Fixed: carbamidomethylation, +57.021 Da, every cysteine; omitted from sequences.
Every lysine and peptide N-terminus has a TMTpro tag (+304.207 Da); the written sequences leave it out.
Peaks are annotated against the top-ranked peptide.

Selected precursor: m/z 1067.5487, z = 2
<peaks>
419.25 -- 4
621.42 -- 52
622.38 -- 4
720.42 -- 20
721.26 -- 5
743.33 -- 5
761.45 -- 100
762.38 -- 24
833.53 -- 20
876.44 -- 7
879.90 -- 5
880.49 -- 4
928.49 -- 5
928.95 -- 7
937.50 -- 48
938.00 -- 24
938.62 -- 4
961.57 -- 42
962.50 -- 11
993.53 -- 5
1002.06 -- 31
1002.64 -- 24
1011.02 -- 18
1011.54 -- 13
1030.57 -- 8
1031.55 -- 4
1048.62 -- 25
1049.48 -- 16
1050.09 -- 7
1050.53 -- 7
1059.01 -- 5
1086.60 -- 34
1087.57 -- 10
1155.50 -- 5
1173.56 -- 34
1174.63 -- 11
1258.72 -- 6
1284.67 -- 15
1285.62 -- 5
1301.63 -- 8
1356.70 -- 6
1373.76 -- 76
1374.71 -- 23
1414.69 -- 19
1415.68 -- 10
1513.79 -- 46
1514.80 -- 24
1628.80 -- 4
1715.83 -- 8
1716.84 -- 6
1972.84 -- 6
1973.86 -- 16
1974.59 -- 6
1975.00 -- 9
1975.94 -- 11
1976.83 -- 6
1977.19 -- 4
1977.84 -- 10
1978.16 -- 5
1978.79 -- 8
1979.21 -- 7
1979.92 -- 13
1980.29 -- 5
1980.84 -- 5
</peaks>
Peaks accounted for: 761.45 (y7) | 876.44 (y8 +D) | 1086.60 (y10 +PL) | 1173.56 (y11 +S) | 1301.63 (y12 +Q) | 1414.69 (y13 +L) | 1513.79 (y14 +V) | 1628.80 (y15 +D) | 1715.83 (y16 +S) | 419.25 (b1 +N) | 621.42 (b3 +SD) | 720.42 (b4 +V) | 833.53 (b5 +L) | 961.57 (b6 +Q) | 1048.62 (b7 +S) | 1258.72 (b9 +PL) | 1373.76 (b10 +D) | 937.50 (b15++) | 1002.06 (b16++ +E) | 743.33 (y7-H2O) | 1155.50 (y11-H2O) | 1284.67 (y12-NH3) | 1030.57 (b7-H2O) | 1356.70 (b10-NH3) | 622.38 (b3 isotope) | 721.26 (b4 isotope) | 762.38 (y7 isotope) | 962.50 (b6 isotope) | 1049.48 (b7 isotope) | 1087.57 (y10 isotope) | 1174.63 (y11 isotope) | 1285.62 (y12-NH3 isotope) | 1374.71 (b10 isotope) | 1415.68 (y13 isotope) | 1716.84 (y16 isotope)
Top candidate: NSDVLQSPLDSAARDEL
Est. probability: 99%
Next best: nothing close
Modifications: only the fixed ones
Monoisotopic mass: 2133.0874 Da
Bonds covered: 11 of 16
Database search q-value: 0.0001
Species: Homo sapiens
Observed mass: 2133.083 Da
Order taken from the database: P8-L9, S11-D15

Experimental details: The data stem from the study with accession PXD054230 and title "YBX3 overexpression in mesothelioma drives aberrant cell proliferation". Sample: Homo sapiens. Experimental condition: material: cultured cells; mixed conditions: mesothelioma patient-derived cell lines 7T, 8T, 13T and healthy primary control cells. Protease used: trypsin. Data were collected with CID fragmentation on Orbitrap Fusion Lumos. Expect fragment mass errors of up to 0.5 m/z.